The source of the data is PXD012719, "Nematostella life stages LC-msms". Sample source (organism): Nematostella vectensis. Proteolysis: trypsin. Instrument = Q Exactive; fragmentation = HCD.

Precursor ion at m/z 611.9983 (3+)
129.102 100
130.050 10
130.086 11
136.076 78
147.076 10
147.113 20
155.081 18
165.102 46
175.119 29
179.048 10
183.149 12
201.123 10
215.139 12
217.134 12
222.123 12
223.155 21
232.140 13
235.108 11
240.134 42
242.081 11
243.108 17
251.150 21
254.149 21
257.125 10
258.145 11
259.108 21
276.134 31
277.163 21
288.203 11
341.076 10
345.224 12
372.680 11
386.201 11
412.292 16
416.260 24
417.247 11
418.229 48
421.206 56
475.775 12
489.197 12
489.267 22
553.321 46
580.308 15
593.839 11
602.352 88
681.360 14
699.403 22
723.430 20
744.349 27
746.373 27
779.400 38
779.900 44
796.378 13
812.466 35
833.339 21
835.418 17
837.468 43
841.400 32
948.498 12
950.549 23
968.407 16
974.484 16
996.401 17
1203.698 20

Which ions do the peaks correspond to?
175.119	y_1
232.140	y_2
240.134	b_2-18
254.149	internal PGV
258.145	b_2
277.163	y_5^2
345.224	y_3
386.201	b_3
416.260	y_4
475.775	y_9^2
553.321	y_5
593.839	y_12-17^2
602.352	y_12^2
723.430	y_7
837.468	y_8
950.549	y_9
1203.698	y_12

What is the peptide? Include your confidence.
{"EKQNMPGVINGIHALGR": "99%"}

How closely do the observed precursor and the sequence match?
The mass error is +2.8 ppm, as the calculated m/z is 611.9966.

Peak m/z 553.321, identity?
The m/z 553.321 peak is y_5, meaning the last 5 residues (HALGR), charge 1+.

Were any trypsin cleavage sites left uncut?
Total missed: 1 (after K2).